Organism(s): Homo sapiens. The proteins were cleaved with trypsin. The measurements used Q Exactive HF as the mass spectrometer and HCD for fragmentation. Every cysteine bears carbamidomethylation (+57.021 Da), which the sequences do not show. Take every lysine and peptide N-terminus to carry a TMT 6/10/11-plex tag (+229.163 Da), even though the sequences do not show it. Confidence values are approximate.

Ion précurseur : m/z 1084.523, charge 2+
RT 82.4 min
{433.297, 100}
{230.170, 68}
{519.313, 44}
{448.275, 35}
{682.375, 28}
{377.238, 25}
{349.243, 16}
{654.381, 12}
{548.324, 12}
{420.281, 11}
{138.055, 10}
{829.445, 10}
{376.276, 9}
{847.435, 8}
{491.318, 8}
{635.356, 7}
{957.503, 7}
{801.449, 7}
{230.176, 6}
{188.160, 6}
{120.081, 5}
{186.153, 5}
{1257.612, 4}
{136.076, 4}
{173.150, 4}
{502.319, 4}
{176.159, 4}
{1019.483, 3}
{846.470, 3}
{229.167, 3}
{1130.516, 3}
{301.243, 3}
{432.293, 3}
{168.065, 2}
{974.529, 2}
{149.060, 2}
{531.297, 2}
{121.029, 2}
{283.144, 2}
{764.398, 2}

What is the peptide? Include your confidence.
FAAYFQQGDM(+15.99)ESN(+0.98)GK
Conf.: confident, 99%

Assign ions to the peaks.
y2 = 433.297, intact tag = 230.170, b3 = 519.313, b2 = 448.275, b4 = 682.375, b1 = 377.238, a1 = 349.243, a4 = 654.381, y3 = 548.324, a2 = 420.281, b5 = 829.445, y1 = 376.276, y6-CH4SO = 847.435, a3 = 491.318, y4 = 635.356, b6 = 957.503, a5 = 801.449, imm(F) = 120.081, b9 = 1257.612, imm(Y) = 136.076, y8-CH4SO = 1019.483, y3-NH3 = 531.297, y5 = 764.398

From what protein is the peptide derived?
Glucose-6-phosphate isomerase (GPI, P06744), residues 348 to 362.

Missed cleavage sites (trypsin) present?
None.

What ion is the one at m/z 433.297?
It is y2 at m/z 433.297: the last 2 residues (GK), charge 1+.

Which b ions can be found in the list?
b1, b2, b3, b4, b5, b6 and b9.